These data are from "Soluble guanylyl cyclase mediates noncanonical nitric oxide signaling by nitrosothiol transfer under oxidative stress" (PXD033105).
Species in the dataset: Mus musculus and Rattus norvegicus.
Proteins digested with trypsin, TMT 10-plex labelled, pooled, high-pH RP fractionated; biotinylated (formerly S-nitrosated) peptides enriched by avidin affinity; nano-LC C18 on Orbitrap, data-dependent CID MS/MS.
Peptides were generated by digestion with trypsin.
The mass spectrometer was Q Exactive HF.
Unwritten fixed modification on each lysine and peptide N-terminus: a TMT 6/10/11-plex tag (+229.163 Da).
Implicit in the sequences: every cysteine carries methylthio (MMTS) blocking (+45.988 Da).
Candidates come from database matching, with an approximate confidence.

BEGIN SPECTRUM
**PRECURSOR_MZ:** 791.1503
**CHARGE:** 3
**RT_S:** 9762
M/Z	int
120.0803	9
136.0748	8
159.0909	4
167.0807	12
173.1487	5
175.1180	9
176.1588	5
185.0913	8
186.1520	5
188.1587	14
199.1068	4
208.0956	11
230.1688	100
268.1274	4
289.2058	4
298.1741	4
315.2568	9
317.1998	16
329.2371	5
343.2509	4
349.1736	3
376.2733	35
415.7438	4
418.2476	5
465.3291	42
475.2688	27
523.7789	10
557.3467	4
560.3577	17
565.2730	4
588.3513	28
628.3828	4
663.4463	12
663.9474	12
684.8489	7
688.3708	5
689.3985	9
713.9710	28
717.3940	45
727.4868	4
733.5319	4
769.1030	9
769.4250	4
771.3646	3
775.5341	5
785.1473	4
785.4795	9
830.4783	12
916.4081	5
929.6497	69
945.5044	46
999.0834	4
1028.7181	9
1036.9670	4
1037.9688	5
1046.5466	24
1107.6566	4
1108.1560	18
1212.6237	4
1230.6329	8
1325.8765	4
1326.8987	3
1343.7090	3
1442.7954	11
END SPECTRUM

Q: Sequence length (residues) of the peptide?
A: Residue count: 16.

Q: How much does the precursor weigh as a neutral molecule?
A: 2370.429 Da, obtained as 3 × (m/z − 1.00728).

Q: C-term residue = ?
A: K = lysine.

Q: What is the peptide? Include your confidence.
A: STGLELDTPSLVPVKK (very high)

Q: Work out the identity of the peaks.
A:
167.0807 → internal PS-H2O
185.0913 → internal PS
199.1068 → internal TP
230.1688 → intact tag
289.2058 → a1
298.1741 → internal PSL
317.1998 → b1
376.2733 → y1
418.2476 → b2
465.3291 → y4++
475.2688 → b3
560.3577 → a4
588.3513 → b4
663.4463 → y8++
663.9474 → y8++ isotope
689.3985 → a5
713.9710 → y9++
717.3940 → b5
733.5319 → y2
785.1473 → p-H2O+++
785.4795 → p-NH3+++
830.4783 → b6
929.6497 → y4
945.5044 → b7
1028.7181 → y5
1046.5466 → b8
1212.6237 → b10-H2O
1230.6329 → b10
1325.8765 → y8
1343.7090 → b11
1442.7954 → b12

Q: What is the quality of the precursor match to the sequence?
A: The computed m/z is 791.1520; the error is therefore -2.2 ppm.